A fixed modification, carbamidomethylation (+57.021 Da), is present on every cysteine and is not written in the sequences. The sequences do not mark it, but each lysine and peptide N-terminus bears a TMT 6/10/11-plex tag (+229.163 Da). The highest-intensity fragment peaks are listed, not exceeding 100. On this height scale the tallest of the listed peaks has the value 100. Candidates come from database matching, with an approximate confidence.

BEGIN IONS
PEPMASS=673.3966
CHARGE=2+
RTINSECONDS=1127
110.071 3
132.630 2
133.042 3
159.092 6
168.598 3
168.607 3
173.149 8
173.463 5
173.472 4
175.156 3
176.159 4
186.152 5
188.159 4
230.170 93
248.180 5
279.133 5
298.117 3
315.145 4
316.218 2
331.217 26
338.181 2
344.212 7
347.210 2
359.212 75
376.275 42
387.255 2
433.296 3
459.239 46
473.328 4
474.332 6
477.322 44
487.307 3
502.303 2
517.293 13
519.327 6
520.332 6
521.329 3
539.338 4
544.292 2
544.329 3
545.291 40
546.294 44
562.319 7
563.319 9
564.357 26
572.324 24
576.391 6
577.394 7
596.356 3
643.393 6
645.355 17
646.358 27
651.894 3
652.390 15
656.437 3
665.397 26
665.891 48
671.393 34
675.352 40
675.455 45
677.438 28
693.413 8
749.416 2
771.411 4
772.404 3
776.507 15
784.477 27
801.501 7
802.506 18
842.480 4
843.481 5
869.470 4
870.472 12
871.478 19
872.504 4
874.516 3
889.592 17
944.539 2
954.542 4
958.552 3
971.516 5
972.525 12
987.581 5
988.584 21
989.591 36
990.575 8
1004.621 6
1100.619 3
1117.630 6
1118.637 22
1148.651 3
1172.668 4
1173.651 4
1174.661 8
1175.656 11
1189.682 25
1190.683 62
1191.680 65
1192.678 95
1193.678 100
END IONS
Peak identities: 159.092 = imm(W), 230.170 = intact tag, 331.217 = a1, 359.212 = b1, 376.275 = y1, 477.322 = y2, 517.293 = a2, 545.291 = b2, 576.391 = y3, 645.355 = a3, 784.477 = y5-NH3, 801.501 = y5, 869.470 = b5, 987.581 = y6
Peptide: EWQPVTK (0.95)
PTMs: only the fixed ones; Formula: C57[13C]8H102N12[15N]2O16; Error: -1.5 ppm; Backbone bonds with an ion: 5 of 6; Protein match: Small ribosomal subunit protein uS5 (CTHT_0047910, G0SAV4); Organism: Chaetomium thermophilum; Neutral mass: 1344.779 Da

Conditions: The sample analysed here came from Thermochaetoides thermophila. Sample details: strain: CGMCC 3.17990; material: mycelium; medium: CCM medium; time: 3 days growth; temperature: 30, 50 and 55 °C mixed in one TMT set; fraction: 6. Protease used: trypsin. Note that the data were acquired on Q Exactive Plus with HCD fragmentation.